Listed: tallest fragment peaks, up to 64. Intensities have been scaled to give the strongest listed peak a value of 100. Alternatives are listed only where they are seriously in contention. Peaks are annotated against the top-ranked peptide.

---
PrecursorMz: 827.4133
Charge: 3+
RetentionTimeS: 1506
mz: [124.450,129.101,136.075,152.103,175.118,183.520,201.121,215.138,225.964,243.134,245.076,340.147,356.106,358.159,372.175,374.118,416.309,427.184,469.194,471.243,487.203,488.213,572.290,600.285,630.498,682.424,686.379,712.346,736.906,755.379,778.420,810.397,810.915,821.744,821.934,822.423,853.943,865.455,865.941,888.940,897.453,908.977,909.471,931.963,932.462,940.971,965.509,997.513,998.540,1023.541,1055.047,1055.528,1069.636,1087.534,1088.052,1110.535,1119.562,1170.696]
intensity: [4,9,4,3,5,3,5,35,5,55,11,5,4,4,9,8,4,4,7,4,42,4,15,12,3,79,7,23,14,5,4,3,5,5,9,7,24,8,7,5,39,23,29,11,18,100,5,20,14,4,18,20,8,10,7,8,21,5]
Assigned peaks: 175.118 y1, 201.121 int(IS), 215.138 a2, 243.134 b2, 245.076 int(ED), 340.147 int(EDI-H2O), 356.106 int(EED-H2O), 358.159 int(EDI), 372.175 b3, 374.118 int(EED), 469.194 b4-H2O, 487.203 b4, 572.290 a5, 600.285 b5, 682.424 y6, 686.379 y13 2+, 736.906 y14 2+, 821.744 prec-NH3 3+, 853.943 y16 2+, 865.455 y17-CH4SO 2+, 888.940 y17-NH3 2+, 897.453 y17 2+, 908.977 y18-CH4SO 2+, 909.471 y18-CH4SO 2+ 13C, 931.963 y18-H2O 2+, 932.462 y18-NH3 2+, 940.971 y18 2+, 965.509 y19-CH4SO 2+, 997.513 y19 2+, 1069.636 y10, 1110.535 y21-H2O 2+, 1119.562 y21 2+, 1170.696 y11
Peptide: LEEDISSSM(ox)TNSTATSKPPVTLR (prob. 99%)
Modified residues: oxidation on M9
Elemental formula: C102H174N28O41S
Matched intensity: 78%
Precursor neutral mass: 2479.218 Da

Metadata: The sample was prepared from Scophthalmus maximus. Conditions of this sample: material: liver lipid droplets; time: 48 hours post-injection; treatment: PBS injection (control). Digested with trypsin. The measurements used Q Exactive HF as the mass spectrometer and HCD for fragmentation.